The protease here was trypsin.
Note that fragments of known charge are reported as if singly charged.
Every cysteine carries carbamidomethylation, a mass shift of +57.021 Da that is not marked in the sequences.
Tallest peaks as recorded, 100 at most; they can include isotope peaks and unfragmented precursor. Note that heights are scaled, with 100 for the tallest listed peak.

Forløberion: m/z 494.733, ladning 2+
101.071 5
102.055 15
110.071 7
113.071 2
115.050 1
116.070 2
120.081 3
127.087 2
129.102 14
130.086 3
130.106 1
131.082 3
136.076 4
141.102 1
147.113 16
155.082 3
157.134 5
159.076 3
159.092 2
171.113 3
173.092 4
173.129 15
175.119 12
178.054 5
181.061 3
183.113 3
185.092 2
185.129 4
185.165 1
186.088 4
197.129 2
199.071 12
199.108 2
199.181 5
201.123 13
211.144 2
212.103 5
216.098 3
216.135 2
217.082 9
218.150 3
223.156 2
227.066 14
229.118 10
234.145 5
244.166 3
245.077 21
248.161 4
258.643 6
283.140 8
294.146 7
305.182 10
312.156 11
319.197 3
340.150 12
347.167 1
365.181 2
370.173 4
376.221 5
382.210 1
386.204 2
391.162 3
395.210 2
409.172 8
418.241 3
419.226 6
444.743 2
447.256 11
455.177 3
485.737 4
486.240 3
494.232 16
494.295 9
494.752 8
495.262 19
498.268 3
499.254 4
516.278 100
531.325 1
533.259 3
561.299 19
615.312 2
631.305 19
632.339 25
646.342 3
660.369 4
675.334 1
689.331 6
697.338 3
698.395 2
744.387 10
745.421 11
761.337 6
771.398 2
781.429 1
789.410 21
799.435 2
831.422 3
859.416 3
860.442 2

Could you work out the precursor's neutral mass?
Take the m/z, subtract 1.00728, multiply what remains by 2, and you get 987.451 Da.

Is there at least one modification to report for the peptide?
Negative.

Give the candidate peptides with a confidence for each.
EDLDPNASK
Confidence: almost certain, 99%

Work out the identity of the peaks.
  516.278 y5
  245.077 b2
  631.305 y6
  147.113 y1
  102.055 a1
  227.066 b2-H2O
  129.102 y1-H2O
  201.123 int. DL-CO
  340.150 b3-H2O
  744.387 y7
  305.182 y3
  229.118 int. DL
  217.082 a2
  283.140 int. PNA
  419.226 y4
  258.643 y5++
  212.103 int. PN
  234.145 y2
  499.254 y5-NH3
  186.088 int. NA
  370.173 int. PNAS
  159.076 int. AS
  859.416 y8
  455.177 b4-H2O
  498.268 y5-H2O
  131.082 int. AS-CO
  130.086 y1-NH3
  216.135 y2-H2O
  130.106 y1-H2O isotope

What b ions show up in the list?
b2.

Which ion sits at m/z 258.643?
The identity of the m/z 258.643 peak is y5++: the last 5 residues (PNASK), charge 2+.